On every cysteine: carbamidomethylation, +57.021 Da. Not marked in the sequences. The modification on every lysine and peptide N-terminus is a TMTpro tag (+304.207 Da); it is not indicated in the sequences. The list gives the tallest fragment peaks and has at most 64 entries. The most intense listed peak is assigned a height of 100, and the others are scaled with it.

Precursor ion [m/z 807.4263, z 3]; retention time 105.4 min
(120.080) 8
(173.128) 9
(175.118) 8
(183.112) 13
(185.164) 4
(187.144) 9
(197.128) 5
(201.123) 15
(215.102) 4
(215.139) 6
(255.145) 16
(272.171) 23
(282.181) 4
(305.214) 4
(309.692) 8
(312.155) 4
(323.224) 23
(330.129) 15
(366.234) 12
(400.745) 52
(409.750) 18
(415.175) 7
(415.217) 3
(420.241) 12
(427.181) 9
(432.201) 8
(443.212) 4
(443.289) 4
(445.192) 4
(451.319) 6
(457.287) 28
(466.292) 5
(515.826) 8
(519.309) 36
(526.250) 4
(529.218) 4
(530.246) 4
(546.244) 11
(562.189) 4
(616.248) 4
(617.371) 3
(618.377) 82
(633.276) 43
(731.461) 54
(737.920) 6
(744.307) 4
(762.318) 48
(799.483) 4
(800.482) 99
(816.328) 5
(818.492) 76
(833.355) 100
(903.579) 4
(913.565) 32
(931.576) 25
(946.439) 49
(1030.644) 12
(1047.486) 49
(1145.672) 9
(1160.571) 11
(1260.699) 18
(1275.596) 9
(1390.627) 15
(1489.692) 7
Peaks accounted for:
| m/z | ion |
|---|---|
| 175.118 | y1 |
| 272.171 | y2 |
| 432.201 | y3 |
| 546.244 | y4 |
| 633.276 | y5 |
| 762.318 | y6 |
| 833.355 | y7 |
| 946.439 | y8 |
| 1047.486 | y9 |
| 1160.571 | y10 |
| 1275.596 | y11 |
| 1390.627 | y12 |
| 1489.692 | y13 |
| 420.241 | b1 |
| 519.309 | b2 |
| 618.377 | b3 |
| 731.461 | b4 |
| 818.492 | b5 |
| 931.576 | b6 |
| 1030.644 | b7 |
| 1145.672 | b8 |
| 1260.699 | b9 |
| 255.145 | y2-NH3 |
| 415.175 | y3-NH3 |
| 529.218 | y4-NH3 |
| 616.248 | y5-NH3 |
| 744.307 | y6-H2O |
| 816.328 | y7-NH3 |
| 800.482 | b5-H2O |
| 913.565 | b6-H2O |
| 903.579 | a6 |
| 173.128 | int. LS-CO |
| 183.112 | int. LS-H2O |
| 187.144 | int. LT-CO |
| 197.128 | int. LT-H2O |
| 201.123 | int. LS |
| 215.102 | int. VN(deam) |
| 215.139 | int. LT |
| 330.129 | int. VN(deam)D |
| 415.217 | int. SIVN(deam) |
| 443.212 | int. IVN(deam)D |
| 445.192 | int. N(deam)DLT |
| 305.214 | cleaved tag |
Proposed peptide: DVVLSIVN(deam)DLTIAESNCPR
Confidence in the match: near certain
Lower-ranked matches: none in contention
Molecular formula: C97[13C]7H175N25[15N]2O36S
Calculated mass: 2419.2589 Da
Error: -0.8 ppm
Matched intensity: 82%
Cleavages seen: 18 of 18
Neutral mass: 2419.257 Da
Order taken from the database: none

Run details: The sample originates from Homo sapiens. Proteolytic enzyme: trypsin. Instrument: Orbitrap Exploris 480; fragmentation: HCD.